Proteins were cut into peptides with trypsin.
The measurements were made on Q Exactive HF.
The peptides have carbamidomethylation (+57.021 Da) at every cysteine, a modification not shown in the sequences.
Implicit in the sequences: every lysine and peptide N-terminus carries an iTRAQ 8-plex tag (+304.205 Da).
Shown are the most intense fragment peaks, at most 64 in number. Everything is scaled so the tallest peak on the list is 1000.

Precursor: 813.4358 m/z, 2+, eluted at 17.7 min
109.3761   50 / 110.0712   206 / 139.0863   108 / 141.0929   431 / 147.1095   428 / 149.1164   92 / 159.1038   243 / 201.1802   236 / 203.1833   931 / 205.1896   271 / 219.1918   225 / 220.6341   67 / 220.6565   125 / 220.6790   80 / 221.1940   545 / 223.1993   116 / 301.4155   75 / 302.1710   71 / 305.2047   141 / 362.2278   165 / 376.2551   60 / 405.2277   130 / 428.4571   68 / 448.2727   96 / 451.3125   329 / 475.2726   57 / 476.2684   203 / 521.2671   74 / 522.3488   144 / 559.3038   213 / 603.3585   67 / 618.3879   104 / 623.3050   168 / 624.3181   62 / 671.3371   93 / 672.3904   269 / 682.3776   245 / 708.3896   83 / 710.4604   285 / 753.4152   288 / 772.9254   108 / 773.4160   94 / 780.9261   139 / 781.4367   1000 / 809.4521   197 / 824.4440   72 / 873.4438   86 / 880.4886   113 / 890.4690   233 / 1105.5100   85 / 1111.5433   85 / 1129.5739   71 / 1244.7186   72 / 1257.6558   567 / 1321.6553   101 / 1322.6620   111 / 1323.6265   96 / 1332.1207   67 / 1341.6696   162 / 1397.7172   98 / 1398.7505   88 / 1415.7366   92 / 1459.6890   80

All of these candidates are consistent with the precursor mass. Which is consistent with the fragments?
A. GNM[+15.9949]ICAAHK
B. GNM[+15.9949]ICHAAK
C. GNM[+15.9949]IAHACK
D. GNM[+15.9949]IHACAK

D fits best.

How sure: secure
Assigned peaks:
110.07: imm H
362.23: b1
448.27: a2
451.31: y1
476.27: b2
522.35: y2
559.30: b3-CH4SO
623.31: b3
672.39: b4-CH4SO
682.38: y3
753.42: y4
809.45: b5-CH4SO
873.44: b5
880.49: b6-CH4SO
890.47: y5
1111.54: b8-CH4SO